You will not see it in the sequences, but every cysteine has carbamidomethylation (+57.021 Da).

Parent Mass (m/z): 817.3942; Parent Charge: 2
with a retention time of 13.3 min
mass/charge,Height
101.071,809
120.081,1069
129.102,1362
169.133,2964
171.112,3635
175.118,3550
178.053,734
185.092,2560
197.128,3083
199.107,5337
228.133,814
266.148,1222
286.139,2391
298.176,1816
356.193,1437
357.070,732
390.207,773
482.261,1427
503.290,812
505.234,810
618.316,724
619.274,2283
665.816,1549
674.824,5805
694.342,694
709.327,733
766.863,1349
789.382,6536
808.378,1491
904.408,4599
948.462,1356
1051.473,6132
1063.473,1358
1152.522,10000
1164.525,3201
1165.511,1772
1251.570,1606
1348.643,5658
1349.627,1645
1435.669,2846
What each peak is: 120.081 [immonium F] | 169.133 [int. PV-CO] | 171.112 [a2] | 175.118 [y1] | 185.092 [int. PS] | 197.128 [int. PV] | 199.107 [b2] | 228.133 [int. IN] | 286.139 [b3] | 298.176 [int. PVT] | 482.261 [b5] | 505.234 [y5] | 619.274 [y6] | 665.816 [y13-H2O 2+] | 674.824 [y13 2+] | 766.863 [y15 2+] | 789.382 [y8] | 808.378 [p-H2O 2+] | 904.408 [y9] | 1051.473 [y10] | 1152.522 [y11] | 1348.643 [y13] | 1435.669 [y14]
Plausible peptides:
  TPSPVTFN(+0.98)GINSAGDR, probability 0.99
Mods: deamidation on N8
Formula: C69H108N20O26
Monoisotopic mass: 1632.7744 Da
Precursor error: -0.3 ppm
From protein: Pectin lyase-like family protein (DDB_G0278313, Q54YC0)
Residues: 107-122
Order taken from the database: P4-V5, G9-I10, S12-D15

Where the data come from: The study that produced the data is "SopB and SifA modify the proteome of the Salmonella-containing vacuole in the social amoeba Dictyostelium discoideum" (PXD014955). Species in the dataset: Dictyostelium discoideum and Salmonella enterica subsp. enterica serovar Typhimurium str. 14028S. Sample details: fraction: gel slice 3. The enzyme used for digestion was trypsin. Fragment spectra were generated by HCD and measured on Q Exactive.